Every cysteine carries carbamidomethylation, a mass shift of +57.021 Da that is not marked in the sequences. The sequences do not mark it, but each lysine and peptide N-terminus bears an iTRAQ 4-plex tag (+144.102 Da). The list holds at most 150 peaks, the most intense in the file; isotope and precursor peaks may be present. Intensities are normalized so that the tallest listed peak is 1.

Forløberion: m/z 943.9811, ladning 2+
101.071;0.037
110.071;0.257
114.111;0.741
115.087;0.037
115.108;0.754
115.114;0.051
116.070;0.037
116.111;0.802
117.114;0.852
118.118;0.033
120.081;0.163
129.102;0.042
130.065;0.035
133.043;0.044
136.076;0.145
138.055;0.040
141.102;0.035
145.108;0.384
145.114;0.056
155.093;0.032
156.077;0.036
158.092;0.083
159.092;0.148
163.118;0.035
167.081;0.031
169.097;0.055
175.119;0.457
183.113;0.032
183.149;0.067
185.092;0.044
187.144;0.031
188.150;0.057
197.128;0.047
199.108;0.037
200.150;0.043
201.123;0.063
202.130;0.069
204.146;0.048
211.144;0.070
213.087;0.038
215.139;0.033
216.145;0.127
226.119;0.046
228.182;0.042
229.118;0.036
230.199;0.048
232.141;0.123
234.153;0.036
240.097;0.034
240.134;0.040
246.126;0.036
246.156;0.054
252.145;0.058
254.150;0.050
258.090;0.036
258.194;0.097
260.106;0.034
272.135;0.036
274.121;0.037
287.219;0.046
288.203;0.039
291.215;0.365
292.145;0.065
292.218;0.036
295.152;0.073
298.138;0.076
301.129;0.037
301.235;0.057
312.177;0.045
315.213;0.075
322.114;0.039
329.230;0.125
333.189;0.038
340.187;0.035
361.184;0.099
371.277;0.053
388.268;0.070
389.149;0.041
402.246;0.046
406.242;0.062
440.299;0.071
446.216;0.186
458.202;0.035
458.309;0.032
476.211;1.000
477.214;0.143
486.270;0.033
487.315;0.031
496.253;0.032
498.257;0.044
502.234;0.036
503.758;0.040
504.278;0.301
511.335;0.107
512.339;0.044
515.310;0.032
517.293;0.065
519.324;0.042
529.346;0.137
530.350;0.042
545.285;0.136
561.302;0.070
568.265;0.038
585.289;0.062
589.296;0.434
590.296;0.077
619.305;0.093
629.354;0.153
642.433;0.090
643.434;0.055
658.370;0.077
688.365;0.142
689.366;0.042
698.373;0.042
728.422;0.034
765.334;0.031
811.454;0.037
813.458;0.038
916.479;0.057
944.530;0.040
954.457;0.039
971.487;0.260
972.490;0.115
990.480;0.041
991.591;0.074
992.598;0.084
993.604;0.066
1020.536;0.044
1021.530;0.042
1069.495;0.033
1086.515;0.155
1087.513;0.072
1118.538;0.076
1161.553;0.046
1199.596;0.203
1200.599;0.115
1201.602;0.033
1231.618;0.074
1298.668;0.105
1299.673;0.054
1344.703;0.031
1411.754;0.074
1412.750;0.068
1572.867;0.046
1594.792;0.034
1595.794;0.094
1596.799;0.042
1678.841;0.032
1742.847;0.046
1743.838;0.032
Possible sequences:
* SEDLVLDCLLSWHR (0.99)
Modified residues: only the fixed ones
Molecular formula: C80[13C]3H131N22[15N]O25S
Theoretical neutral mass: 1885.9478 Da
Error: -0.1 ppm
Share of listed intensity explained: 59%
Bonds covered: 13 of 13
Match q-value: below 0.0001
From protein: Izumo sperm-egg fusion protein 1 (Izumo1, Q9D9J7)
Location: 175-188
Stretches of unproven order: none
Identified fragments: 175.119 -> y(1), 312.177 -> y(2), 498.257 -> y(3), 585.289 -> y(4), 698.373 -> y(5), 811.454 -> y(6), 971.487 -> y(7), 1086.515 -> y(8), 1199.596 -> y(9), 1298.668 -> y(10), 1411.754 -> y(11), 232.141 -> b(1), 361.184 -> b(2), 476.211 -> b(3), 589.296 -> b(4), 688.365 -> b(5), 916.479 -> b(7), 158.092 -> y(1)-NH3, 295.152 -> y(2)-NH3, 568.265 -> y(4)-NH3, 954.457 -> y(7)-NH3, 1069.495 -> y(8)-NH3, 458.202 -> b(3)-H2O, 204.146 -> a(1), 333.189 -> a(2), 561.302 -> a(4), 183.113 -> int(LS-H2O), 201.123 -> int(LS), 229.118 -> int(DL), 246.126 -> int(CL-CO), 274.121 -> int(CL), 389.149 -> int(LDC), 502.234 -> int(LDCL), 110.071 -> Imm-H, 133.043 -> Imm-C(cam), 159.092 -> Imm-W, 145.108 -> intact tag, 114.111 -> reporter, 115.108 -> reporter, 115.114 -> reporter, 116.111 -> reporter, 117.114 -> reporter, 118.118 -> reporter+i, 477.214 -> b(3)+i, 590.296 -> b(4)+i, 689.366 -> b(5)+i, 972.490 -> y(7)+i, 1087.513 -> y(8)+i, 1200.599 -> y(9)+i, 1201.602 -> y(9)+2i, 1299.673 -> y(10)+i, 1412.750 -> y(11)+i

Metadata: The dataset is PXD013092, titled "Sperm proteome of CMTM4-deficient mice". The sample was taken from Mus musculus. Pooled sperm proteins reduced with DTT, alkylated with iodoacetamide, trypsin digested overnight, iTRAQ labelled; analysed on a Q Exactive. Conditions of this sample: material: sperm; itraq mix: Cmtm4 knockout and wild type. Peptides were generated by digestion with trypsin. For these measurements the instrument was Q Exactive.